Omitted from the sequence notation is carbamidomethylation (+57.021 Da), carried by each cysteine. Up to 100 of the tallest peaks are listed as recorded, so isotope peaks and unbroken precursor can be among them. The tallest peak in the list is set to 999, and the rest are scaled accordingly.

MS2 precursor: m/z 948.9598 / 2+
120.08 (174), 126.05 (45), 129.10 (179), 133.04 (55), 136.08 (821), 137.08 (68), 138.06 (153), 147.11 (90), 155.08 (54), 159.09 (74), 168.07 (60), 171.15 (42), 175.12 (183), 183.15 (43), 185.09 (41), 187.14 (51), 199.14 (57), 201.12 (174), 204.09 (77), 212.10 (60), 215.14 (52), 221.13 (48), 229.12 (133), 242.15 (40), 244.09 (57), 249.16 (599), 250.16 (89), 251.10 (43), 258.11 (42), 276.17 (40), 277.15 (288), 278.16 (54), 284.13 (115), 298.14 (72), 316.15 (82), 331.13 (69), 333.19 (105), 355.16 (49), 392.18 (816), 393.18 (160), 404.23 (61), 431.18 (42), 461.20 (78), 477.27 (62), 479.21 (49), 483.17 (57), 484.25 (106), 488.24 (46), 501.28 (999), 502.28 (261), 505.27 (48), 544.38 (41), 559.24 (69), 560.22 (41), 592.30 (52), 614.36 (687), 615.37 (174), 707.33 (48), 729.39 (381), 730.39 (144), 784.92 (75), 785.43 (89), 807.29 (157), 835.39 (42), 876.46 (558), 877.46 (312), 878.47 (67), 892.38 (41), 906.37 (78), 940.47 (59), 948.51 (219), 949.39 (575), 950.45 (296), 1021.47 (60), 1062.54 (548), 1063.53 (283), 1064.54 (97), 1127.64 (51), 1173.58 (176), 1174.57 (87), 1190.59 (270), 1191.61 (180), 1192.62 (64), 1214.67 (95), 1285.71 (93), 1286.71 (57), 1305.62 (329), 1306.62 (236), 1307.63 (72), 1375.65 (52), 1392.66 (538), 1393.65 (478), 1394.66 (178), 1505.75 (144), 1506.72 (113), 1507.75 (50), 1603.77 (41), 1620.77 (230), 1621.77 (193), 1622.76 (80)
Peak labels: y(1) +R at 175.12; y(2) +T at 276.17; y(3) +G at 333.19; y(4) +A at 404.23; y(5) +P at 501.28; y(6) +L at 614.36; y(7) +D at 729.39; y(8) +F at 876.46; y(9) +W at 1062.54; y(10) +Q at 1190.59; y(11) +D at 1305.62; y(12) +S at 1392.66; y(13) +L at 1505.75; y(14) +D at 1620.77; b(2) +YL at 277.15; b(3) +D at 392.18; b(4) +L at 505.27; b(5) +S at 592.30; b(6) +D at 707.33; b(7) +Q at 835.39; b(8) +W at 1021.47; y(5)-NH3 at 484.25; y(10)-NH3 at 1173.58; a(2) at 249.16; a(4) at 477.27; internal LS at 201.12; internal LD at 229.12; internal DQ at 244.09; internal DLS-H2O at 298.14; internal DLS at 316.15; internal SDQ at 331.13; internal DLSD at 431.18; imm. F at 120.08; imm. Y at 136.08; imm. W at 159.09; imm. Y isotope at 137.08; a(2) isotope at 250.16; b(2) isotope at 278.16; b(3) isotope at 393.18; y(5) isotope at 502.28; y(6) isotope at 615.37; y(7) isotope at 730.39; y(8) isotope at 877.46; y(9) isotope at 1063.53; y(9) 2nd isotope at 1064.54; y(10)-NH3 isotope at 1174.57; y(10) isotope at 1191.61; y(10) 2nd isotope at 1192.62; y(11) isotope at 1306.62; y(11) 2nd isotope at 1307.63; y(12) isotope at 1393.65; y(12) 2nd isotope at 1394.66; y(14) isotope at 1621.77
Possible identities:
#1 YLDLSDQWFDLPAGTR	confident, 99%
Modifications: none; Share of listed intensity explained: 75%; Cleavages seen: 14 of 15; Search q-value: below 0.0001; Protein: Complement C4B (Chido/Rodgers blood group) (LOC127366977, A0A8C4ES51); Location: 1012-1027; Neutral mass: 1895.905 Da

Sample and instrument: This one is from Dicentrarchus labrax. The sample: material: blood serum. The proteins had been digested by trypsin. The mass spectrometer was Orbitrap Exploris 480.